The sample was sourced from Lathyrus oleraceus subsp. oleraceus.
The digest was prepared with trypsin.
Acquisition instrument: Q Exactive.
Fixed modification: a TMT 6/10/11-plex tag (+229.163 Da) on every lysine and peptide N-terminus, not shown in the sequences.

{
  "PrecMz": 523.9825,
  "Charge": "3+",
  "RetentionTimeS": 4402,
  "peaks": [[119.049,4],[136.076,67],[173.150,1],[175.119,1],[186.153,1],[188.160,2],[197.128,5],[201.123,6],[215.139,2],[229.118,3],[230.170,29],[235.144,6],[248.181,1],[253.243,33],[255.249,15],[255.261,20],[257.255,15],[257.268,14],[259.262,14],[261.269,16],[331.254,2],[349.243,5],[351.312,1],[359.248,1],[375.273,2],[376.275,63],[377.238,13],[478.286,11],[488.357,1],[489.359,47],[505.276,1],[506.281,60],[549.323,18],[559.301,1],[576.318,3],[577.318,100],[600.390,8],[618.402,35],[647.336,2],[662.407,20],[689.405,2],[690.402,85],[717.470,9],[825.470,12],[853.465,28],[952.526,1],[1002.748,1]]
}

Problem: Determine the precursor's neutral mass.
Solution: It comes to 1568.926 Da, via (m/z − 1.00728) × 3.

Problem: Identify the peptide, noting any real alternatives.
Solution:
- FEALYVELK	99%

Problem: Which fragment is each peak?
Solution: 136.076 immonium Y, 201.123 int VE-28, 229.118 int VE, 230.170 tag ion, 349.243 a1, 359.248 y1-17, 376.275 y1, 377.238 b1, 478.286 a2, 489.359 y2, 506.281 b2, 549.323 a3, 577.318 b3, 600.390 y3-18, 618.402 y3, 662.407 a4, 690.402 b4, 717.470 y4, 825.470 a5, 853.465 b5, 952.526 b6

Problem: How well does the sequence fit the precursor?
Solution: The error is +2.4 ppm, given a calculated m/z of 523.9813.

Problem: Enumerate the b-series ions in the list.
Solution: b1, b2, b3, b4, b5 and b6.